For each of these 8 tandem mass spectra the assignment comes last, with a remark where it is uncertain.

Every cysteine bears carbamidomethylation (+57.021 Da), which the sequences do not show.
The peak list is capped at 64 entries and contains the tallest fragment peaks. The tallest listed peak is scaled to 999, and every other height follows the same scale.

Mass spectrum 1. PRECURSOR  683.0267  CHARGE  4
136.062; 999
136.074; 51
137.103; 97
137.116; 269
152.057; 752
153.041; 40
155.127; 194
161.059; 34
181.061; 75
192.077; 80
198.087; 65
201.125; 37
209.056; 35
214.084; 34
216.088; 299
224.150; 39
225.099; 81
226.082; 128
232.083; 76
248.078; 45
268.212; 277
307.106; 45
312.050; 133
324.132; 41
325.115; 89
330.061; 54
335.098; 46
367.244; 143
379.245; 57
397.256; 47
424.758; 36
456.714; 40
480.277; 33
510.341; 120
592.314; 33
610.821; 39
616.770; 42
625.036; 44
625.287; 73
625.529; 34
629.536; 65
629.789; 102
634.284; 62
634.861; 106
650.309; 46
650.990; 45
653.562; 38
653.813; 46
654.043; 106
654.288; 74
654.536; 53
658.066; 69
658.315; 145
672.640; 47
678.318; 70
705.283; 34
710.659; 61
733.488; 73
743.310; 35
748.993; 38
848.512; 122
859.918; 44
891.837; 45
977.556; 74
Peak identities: no assignments
Potential peptides: not identified

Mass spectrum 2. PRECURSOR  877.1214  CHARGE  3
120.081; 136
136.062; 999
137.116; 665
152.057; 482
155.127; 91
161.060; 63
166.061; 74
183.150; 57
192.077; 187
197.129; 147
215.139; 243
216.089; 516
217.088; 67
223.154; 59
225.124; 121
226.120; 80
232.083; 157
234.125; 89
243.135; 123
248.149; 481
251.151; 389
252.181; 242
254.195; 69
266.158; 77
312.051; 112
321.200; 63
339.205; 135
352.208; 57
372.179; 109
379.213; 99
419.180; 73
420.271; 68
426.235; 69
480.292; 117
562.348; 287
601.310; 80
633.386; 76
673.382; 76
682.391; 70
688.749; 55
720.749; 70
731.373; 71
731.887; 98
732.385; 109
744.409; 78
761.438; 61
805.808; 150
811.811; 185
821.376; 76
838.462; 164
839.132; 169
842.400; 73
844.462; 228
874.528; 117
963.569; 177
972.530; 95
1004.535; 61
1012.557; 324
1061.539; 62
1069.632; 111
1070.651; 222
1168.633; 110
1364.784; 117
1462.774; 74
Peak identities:
| m/z | ion |
|---|---|
| 137.116 | y1-H2O |
| 155.127 | y1 |
| 215.139 | a2 |
| 225.124 | b2-H2O |
| 243.135 | b2 |
| 252.181 | y2 |
| 321.200 | y3-H3PO4 |
| 339.205 | int. PIQ |
| 352.208 | int. QSK(+8.01) |
| 372.179 | b3 |
| 419.180 | y3 |
| 420.271 | y4-H3PO4 |
| 426.235 | int. PIQS |
| 562.348 | y6-H3PO4 |
| 633.386 | y7-H3PO4 |
| 682.391 | b12-H3PO4++ |
| 731.373 | y7 |
| 731.887 | y14-H3PO4++ |
| 732.385 | y14-H3PO4++ M+1 |
| 761.438 | y8-H3PO4 |
| 842.400 | y8-NH3 |
| 844.462 | parent-H3PO4+++ |
| 874.528 | y9-H3PO4 |
| 972.530 | y9 |
| 1061.539 | y19++ |
| 1069.632 | b9 |
| 1070.651 | y11-H3PO4 |
| 1168.633 | y11 |
| 1462.774 | y14-H3PO4 |
Potential peptides:
#1 ELEK(+8.01)PIQSK(+8.01)PQS(+79.97)PVIQAAAVS(+79.97)PK(+8.01) - 99%

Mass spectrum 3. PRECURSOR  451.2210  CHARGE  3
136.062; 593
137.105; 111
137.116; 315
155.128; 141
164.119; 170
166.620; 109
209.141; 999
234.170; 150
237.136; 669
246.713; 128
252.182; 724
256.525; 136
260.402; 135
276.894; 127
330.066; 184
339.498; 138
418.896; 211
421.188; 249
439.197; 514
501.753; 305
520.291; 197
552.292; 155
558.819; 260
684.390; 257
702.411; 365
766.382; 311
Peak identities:
| m/z | ion |
|---|---|
| 137.116 | y1-H2O |
| 155.128 | y1 |
| 209.141 | a2 |
| 234.170 | y2-H2O |
| 237.136 | b2 |
| 252.182 | y2 |
| 421.188 | b4-H2O |
| 439.197 | b4 |
| 501.753 | b9-H3PO4++ |
| 558.819 | y10-H3PO4++ |
| 702.411 | y6-H3PO4 |
Potential peptides:
#1 HVDSLSQR(+10.01)S(+79.97)PK(+8.01) - 98%

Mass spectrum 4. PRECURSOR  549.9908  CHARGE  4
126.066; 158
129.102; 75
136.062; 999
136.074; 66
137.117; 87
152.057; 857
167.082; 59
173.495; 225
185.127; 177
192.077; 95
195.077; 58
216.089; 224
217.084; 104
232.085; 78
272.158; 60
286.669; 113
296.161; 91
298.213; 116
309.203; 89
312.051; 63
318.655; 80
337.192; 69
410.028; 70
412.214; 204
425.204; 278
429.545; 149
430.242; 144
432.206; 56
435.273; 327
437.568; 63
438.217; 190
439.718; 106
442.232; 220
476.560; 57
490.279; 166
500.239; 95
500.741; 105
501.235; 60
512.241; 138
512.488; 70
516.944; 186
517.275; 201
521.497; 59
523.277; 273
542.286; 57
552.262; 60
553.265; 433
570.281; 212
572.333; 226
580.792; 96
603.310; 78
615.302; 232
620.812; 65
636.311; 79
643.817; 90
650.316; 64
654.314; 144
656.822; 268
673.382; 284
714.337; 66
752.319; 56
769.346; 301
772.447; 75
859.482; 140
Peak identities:
| m/z | ion |
|---|---|
| 185.127 | y1 |
| 286.669 | y4++ |
| 296.161 | b2 |
| 298.213 | y2 |
| 318.655 | b5-H2O++ |
| 337.192 | y5++ |
| 425.204 | b3 |
| 430.242 | y7++ |
| 435.273 | y3 |
| 523.277 | y9++ |
| 553.265 | b4 |
| 572.333 | y4 |
| 580.792 | y10++ |
| 615.302 | y11-H3PO4++ |
| 654.314 | b5 |
| 673.382 | y5 |
| 752.319 | b6-NH3 |
| 769.346 | b6 |
| 772.447 | y6 |
| 859.482 | y7 |
Potential peptides:
#1 R(+10.01)EEQTDTS(+79.97)DGESVTHHIR(+10.01) - 95%

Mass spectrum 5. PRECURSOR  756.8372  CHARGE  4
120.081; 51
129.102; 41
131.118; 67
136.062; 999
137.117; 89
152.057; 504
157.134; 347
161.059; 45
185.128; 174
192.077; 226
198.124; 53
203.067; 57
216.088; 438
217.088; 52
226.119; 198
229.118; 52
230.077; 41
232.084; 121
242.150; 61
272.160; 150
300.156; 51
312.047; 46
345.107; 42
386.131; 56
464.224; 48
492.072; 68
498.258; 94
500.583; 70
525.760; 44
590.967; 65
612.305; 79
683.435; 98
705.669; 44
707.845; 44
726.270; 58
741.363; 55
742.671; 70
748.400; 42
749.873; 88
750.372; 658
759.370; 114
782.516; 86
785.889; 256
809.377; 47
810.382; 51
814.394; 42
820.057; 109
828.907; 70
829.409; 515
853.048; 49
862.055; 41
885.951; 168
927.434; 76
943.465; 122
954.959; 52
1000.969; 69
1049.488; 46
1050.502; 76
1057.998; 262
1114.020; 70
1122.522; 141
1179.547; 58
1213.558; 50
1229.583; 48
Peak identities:
| m/z | ion |
|---|---|
| 120.081 | immonium F |
| 157.134 | a2 |
| 185.128 | b2 |
| 203.067 | int. DS |
| 226.119 | int. APG |
| 229.118 | int. LD |
| 230.077 | int. ND |
| 272.160 | y2 |
| 300.156 | b3 |
| 345.107 | int. NDD |
| 498.258 | y4 |
| 500.583 | y13+++ |
| 525.760 | y9++ |
| 590.967 | y16+++ |
| 612.305 | y5 |
| 705.669 | y19+++ |
| 741.363 | y6-H2O |
| 750.372 | y13++ |
| 759.370 | y6 |
| 785.889 | y14++ |
| 829.409 | y15++ |
| 885.951 | y16++ |
| 943.465 | y17++ |
| 1000.969 | y18++ |
| 1049.488 | y19-NH3++ |
| 1050.502 | y9 |
| 1057.998 | y19++ |
| 1114.020 | y20-NH3++ |
| 1122.522 | y20++ |
| 1179.547 | y10 |
| 1213.558 | y22-H3PO4++ |
Potential peptides:
#1 ALDSNS(+79.97)LENDDLSAPGR(+10.01)EPGHFNPESR(+10.01) - 55%
#2 ALDS(+79.97)NSLENDDLSAPGR(+10.01)EPGHFNPESR(+10.01) - 45%
The peaks do not settle the modification site.

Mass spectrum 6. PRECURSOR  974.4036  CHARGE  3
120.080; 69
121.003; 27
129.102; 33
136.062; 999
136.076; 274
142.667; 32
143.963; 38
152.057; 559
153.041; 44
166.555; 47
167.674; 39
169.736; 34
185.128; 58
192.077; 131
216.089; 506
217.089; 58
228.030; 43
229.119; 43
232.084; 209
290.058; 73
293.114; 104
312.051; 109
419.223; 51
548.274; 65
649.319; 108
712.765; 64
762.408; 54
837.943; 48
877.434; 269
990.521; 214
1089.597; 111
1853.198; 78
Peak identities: no assignments
Potential peptides: not identified

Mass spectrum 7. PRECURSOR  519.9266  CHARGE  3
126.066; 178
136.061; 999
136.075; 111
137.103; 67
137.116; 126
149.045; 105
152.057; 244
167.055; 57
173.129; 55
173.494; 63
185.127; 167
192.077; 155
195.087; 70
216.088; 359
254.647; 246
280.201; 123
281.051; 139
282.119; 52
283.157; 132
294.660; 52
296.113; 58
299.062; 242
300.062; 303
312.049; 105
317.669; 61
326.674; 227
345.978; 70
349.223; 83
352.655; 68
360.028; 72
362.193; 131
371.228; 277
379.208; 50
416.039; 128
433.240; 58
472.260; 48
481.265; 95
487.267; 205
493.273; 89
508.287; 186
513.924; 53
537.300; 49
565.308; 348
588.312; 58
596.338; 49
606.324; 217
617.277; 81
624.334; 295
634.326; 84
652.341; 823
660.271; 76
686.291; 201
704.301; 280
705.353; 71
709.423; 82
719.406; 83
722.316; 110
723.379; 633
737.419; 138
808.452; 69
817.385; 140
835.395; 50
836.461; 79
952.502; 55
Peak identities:
| m/z | ion |
|---|---|
| 185.127 | y1 |
| 195.087 | int. GH |
| 254.647 | y4++ |
| 280.201 | b2 |
| 282.119 | int. SGH |
| 283.157 | y5++ |
| 317.669 | y6-H2O++ |
| 326.674 | y6++ |
| 349.223 | b3-H3PO4 |
| 352.655 | b6-H2O++ |
| 362.193 | y7++ |
| 371.228 | y3 |
| 487.267 | parent-H3PO4+++ |
| 508.287 | y4 |
| 513.924 | parent-H2O+++ |
| 537.300 | b5-H3PO4 |
| 565.308 | y5 |
| 624.334 | b6-H3PO4 |
| 634.326 | y6-H2O |
| 652.341 | y6 |
| 704.301 | b6-H2O |
| 722.316 | b6 |
| 723.379 | y7 |
| 737.419 | b7-H3PO4 |
| 808.452 | b8-H3PO4 |
| 817.385 | b7-H2O |
| 835.395 | b7 |
| 836.461 | y8 |
| 952.502 | b10-H3PO4 |
Potential peptides:
#1 R(+10.01)LS(+79.97)STSLASGHSVR(+10.01) - 75%
#2 R(+10.01)LSS(+79.97)TSLASGHSVR(+10.01) - 20%
The peaks do not settle the modification site.

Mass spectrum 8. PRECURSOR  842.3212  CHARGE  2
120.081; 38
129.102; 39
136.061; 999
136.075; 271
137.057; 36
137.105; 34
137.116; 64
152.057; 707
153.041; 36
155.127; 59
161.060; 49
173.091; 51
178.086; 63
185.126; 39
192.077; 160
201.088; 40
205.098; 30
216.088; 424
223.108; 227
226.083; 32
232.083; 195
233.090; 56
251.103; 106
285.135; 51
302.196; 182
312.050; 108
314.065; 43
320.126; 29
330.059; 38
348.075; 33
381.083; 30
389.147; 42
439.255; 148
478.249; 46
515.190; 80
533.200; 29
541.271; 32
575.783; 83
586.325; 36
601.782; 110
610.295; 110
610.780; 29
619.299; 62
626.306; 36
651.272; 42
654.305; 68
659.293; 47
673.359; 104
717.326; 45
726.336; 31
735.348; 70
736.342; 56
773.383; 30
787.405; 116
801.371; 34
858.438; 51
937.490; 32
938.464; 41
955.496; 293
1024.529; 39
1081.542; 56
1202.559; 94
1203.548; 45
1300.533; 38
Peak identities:
| m/z | ion |
|---|---|
| 120.081 | immonium F |
| 136.075 | immonium Y |
| 137.116 | y1-H2O |
| 155.127 | y1 |
| 223.108 | a2 |
| 233.090 | b2-H2O |
| 251.103 | b2 |
| 302.196 | y2 |
| 320.126 | b3-H3PO4 |
| 439.255 | y3 |
| 478.249 | y8++ |
| 541.271 | y10-H3PO4++ |
| 586.325 | y4 |
| 654.305 | int. PANSFH |
| 673.359 | y5 |
| 787.405 | y6 |
| 858.438 | y7 |
| 938.464 | y8-NH3 |
| 955.496 | y8 |
| 1081.542 | y10-H3PO4 |
Potential peptides:
#1 YSS(+79.97)SGS(+79.97)PANSFHFK(+8.01) - 50%
#2 YSSS(+79.97)GS(+79.97)PANSFHFK(+8.01) - 25%
#3 YS(+79.97)SSGS(+79.97)PANSFHFK(+8.01) - 20%
The peaks do not settle the modification site.

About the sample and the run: Species: Homo sapiens. The measurements were made on Orbitrap Fusion.